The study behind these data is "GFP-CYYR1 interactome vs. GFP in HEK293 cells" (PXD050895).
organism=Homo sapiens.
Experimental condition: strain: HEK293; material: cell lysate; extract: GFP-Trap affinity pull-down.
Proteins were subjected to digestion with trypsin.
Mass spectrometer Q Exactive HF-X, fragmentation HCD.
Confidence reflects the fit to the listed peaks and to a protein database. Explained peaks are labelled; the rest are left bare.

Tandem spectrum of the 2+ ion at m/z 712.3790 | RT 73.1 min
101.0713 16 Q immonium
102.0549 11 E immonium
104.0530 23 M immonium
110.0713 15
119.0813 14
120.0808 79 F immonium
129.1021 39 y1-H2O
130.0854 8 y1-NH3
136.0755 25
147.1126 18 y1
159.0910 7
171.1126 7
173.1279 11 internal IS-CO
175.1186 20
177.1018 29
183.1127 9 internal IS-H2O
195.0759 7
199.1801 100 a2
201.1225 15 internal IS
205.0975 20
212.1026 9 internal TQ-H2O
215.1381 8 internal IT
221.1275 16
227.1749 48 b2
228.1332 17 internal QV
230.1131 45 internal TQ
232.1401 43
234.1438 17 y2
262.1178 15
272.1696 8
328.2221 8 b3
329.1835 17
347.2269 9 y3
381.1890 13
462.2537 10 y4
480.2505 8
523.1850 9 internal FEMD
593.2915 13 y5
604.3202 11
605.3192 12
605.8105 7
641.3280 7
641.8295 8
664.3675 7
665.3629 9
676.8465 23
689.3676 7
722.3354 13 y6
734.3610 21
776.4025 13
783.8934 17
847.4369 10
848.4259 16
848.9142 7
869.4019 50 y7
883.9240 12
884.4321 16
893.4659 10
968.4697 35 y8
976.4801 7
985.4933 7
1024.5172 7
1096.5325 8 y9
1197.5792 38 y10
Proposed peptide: IITQVFEMDISK - 99%
Modifications: none | Molecular formula: C64H106N14O20S | Calculated mass: 1422.7429 Da | Explained intensity: 57% | Backbone bonds with an ion: 10 of 11 | Organism: Homo sapiens | Measured neutral mass: 1422.743 Da | Residues the ladder does not order: none